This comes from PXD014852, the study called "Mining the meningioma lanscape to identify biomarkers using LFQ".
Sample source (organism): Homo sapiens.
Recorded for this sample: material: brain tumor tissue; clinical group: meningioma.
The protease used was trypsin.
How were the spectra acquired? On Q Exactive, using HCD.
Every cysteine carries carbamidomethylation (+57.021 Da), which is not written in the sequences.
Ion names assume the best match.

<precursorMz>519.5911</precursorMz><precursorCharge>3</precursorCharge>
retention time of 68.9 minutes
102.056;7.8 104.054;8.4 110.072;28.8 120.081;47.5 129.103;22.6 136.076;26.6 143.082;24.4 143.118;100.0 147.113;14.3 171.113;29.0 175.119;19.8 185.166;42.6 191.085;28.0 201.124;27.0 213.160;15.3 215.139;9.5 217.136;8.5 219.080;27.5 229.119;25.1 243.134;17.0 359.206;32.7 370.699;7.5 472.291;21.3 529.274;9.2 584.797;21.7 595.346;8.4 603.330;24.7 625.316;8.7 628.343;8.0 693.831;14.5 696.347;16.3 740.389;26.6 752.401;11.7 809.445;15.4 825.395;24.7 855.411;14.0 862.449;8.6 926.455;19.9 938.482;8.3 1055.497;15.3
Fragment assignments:
102.056: imm. E
104.054: imm. M
110.072: imm. H
143.118: a2
171.113: b2
175.119: y1
191.085: internal-SM-CO
215.139: internal-LE-CO
219.080: internal-SM
243.134: internal-LE
359.206: y3
370.699: y6^2+
472.291: y4
584.797: y10^2+
603.330: y5
693.831: y12^2+
740.389: y6
855.411: y7
926.455: y8
1055.497: y9
Best candidate: AVSMLEADHMLPSR
Reliability: secure, 99%
PTMs: none | Calculated monoisotopic mass: 1555.7487 Da | Explained intensity: 56% | Cleavages seen: 10 of 13 | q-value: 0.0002 | Source protein: Plakophilin-2 (PKP2, Q99959) | Taxon: Homo sapiens | Measured neutral mass: 1555.751 Da | Residues whose order the peaks leave open: A1-V2, S3-M4, P12-S13